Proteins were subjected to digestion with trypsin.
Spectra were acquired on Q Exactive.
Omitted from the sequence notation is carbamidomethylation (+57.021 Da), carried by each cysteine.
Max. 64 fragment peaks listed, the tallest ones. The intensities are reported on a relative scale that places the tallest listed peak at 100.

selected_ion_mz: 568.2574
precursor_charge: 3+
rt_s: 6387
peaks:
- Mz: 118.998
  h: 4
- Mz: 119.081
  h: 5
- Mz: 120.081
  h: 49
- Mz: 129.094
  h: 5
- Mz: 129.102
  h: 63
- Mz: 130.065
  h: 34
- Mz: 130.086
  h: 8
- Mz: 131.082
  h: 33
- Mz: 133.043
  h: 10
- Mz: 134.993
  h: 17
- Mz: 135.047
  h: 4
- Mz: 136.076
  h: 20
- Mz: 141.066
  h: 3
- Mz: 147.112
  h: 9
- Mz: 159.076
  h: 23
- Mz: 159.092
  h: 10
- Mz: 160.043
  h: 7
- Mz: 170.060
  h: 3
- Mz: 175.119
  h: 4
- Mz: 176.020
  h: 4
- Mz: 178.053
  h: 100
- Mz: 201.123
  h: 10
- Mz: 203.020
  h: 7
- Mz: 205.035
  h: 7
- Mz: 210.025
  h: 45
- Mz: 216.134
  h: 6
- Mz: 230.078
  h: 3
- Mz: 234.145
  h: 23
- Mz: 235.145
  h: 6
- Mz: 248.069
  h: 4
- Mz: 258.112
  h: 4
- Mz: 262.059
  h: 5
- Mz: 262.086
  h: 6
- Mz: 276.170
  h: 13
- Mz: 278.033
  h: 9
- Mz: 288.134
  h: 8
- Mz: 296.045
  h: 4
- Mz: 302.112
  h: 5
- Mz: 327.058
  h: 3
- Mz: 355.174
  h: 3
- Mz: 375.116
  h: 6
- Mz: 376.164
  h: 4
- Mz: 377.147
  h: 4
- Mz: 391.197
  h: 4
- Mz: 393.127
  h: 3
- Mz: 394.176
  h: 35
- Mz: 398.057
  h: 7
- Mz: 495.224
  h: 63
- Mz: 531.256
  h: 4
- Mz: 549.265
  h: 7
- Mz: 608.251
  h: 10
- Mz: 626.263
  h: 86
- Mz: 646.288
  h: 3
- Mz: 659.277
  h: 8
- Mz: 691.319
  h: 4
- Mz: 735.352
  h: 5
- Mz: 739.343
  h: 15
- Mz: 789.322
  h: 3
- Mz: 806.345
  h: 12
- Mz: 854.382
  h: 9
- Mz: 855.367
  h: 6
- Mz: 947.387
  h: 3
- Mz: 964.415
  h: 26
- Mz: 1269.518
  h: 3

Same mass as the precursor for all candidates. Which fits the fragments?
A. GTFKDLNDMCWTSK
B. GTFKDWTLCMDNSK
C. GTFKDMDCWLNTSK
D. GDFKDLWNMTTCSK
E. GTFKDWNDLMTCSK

The answer is GTFKDWNDLMTCSK, option E. Totals of matched b and y ions: 5 for A, 6 for B, 5 for C, 4 for D and 12 for E.

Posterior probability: 99%
What each peak is: 626.263: y5, 129.102: y1-H2O, 495.224: y4, 120.081: immonium F, 394.176: y3, 131.082: a2, 964.415: b8, 159.076: b2, 234.145: y2, 739.343: y6, 276.170: int(FK), 159.092: immonium W, 608.251: y5-H2O, 133.043: immonium C(cam), 147.112: y1, 854.382: y7, 288.134: b3-H2O, 130.086: y1-NH3, 549.265: b5, 262.086: int(TC), 375.116: int(MTC-H2O), 216.134: y2-H2O, 735.352: b6, 302.112: int(DW), 391.197: int(FKD), 248.069: int(CS), 377.147: y3-NH3, 531.256: b5-H2O, 376.164: y3-H2O, 1269.518: y10, 646.288: b11-H2O 2+, 230.078: int(ND), 947.387: b8-NH3, 393.127: int(MTC), 141.066: b2-H2O